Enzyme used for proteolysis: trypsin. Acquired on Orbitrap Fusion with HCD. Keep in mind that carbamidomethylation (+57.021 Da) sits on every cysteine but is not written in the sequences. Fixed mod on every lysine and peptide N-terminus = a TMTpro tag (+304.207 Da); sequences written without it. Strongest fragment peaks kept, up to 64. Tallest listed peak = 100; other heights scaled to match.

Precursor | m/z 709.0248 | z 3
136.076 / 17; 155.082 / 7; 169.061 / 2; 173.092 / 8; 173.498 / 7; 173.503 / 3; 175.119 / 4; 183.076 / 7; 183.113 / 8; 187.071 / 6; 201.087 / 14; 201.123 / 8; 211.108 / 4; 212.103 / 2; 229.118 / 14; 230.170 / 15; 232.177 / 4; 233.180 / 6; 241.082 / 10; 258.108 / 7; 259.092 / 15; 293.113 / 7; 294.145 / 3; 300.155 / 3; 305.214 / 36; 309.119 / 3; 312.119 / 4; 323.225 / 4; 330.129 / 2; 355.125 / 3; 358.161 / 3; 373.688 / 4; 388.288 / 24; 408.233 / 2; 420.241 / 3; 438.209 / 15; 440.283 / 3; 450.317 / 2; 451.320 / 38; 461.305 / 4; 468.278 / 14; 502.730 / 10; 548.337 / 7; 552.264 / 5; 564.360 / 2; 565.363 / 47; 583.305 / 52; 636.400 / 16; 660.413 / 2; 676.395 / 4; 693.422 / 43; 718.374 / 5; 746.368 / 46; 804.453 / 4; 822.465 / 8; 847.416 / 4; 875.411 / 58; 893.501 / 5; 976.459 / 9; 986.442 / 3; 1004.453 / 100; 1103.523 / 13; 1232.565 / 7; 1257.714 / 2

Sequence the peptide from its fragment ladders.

Precursor m/z 709.0248 at 3+ works out to 2124.053 Da neutral mass.

In the y series, reading runs from the C-terminus and begins at water plus a proton (19.018):
y1 451.320: +432.302 = K(+304.21)
y2 565.363: +114.043 = N
y3 636.400: +71.037 = A
y4 693.422: +57.022 = G
y5 822.465: +129.043 = E
y6 893.501: +71.036 = A
From the final y ion to the full peptide (MH+): 1231.56 = a gap, not read here

b ladder, starting at 1.007 for a proton, read from the N-terminus:
b1 468.278: +467.271 = Y with the terminal +304.21
b2 583.305: +115.027 = D
b3 746.368: +163.063 = Y
b4 875.411: +129.043 = E
b5 1004.453: +129.042 = E
b6 1103.523: +99.070 = V
b7 1232.565: +129.042 = E

The peptide in the match is YDYEEVEAEGANK, at 2124.051 Da by calculation.

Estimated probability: 0.99
Fragment annotation: 136.076 = imm Y | 169.061 = int EG-H2O | 173.092 = int EA-CO | 183.076 = int EA-H2O | 187.071 = int EG | 201.087 = int EA | 201.123 = int EV-CO | 211.108 = int EV-H2O | 229.118 = int EV | 241.082 = int EE-H2O | 258.108 = int AEG | 259.092 = int EE | 293.113 = int YE | 300.155 = int VEA | 305.214 = intact tag | 312.119 = int EAE-H2O | 330.129 = int EAE | 358.161 = int EEV | 440.283 = a1 | 451.320 = y1 | 468.278 = b1 | 548.337 = y2-NH3 | 565.363 = y2 | 583.305 = b2 | 636.400 = y3 | 676.395 = y4-NH3 | 693.422 = y4 | 718.374 = a3 | 746.368 = b3 | 804.453 = y5-H2O | 822.465 = y5 | 847.416 = a4 | 875.411 = b4 | 893.501 = y6 | 976.459 = a5 | 986.442 = b5-H2O | 1004.453 = b5 | 1103.523 = b6 | 1232.565 = b7